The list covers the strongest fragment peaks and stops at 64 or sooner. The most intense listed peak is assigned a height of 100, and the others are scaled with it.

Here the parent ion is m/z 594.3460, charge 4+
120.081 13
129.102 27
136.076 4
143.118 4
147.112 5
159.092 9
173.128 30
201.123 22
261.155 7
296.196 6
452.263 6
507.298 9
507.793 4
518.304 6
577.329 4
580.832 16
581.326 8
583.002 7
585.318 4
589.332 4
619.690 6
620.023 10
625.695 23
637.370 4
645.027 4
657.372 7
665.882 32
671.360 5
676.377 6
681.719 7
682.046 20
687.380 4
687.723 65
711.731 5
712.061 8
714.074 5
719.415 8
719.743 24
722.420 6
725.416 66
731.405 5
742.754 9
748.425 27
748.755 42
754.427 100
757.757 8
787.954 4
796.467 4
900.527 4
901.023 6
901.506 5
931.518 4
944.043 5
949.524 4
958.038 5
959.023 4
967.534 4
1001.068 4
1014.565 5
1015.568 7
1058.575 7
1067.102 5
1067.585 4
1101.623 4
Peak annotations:
- y(1), 147.112
- y(2), 261.155
- y(6), 687.380
- y(9) 2+, 507.298
- y(10) 2+, 580.832
- y(11) 2+, 637.370
- y(12) 2+, 665.882
- y(13) 2+, 722.420
- y(15) 3+, 583.002
- y(16) 3+, 625.695
- y(17) 3+, 687.723
- y(18) 3+, 725.416
- y(19) 3+, 754.427
- b(2), 201.123
- b(7), 931.518
- b(9), 1101.623
- y(1)-H2O, 129.102
- y(12)-NH3 2+, 657.372
- b(3)-H2O, 296.196
- a(2), 173.128
- imm(F), 120.081
- imm(W), 159.092
Top candidate: LSLWQRFLGLFGIRPSKNNK
Chance of being right: 0.99
Modifications: none; Calculated monoisotopic mass: 2373.3434 Da; Precursor error: +4.9 ppm; From protein: RNP-1 like RNA-binding protein (Amuc_0967, B2UQR4); Neutral mass: 2373.355 Da

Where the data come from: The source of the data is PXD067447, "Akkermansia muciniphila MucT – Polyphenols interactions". The sample was obtained from Akkermansia muciniphila ATCC BAA-835. Sample details: strain: MucT (ATCC BAA-835); material: cells; medium: basal medium; treatment: vehicle control; time: 21 h. The proteins underwent trypsin digestion. Note that the data were acquired on Orbitrap Exploris 480 with HCD fragmentation.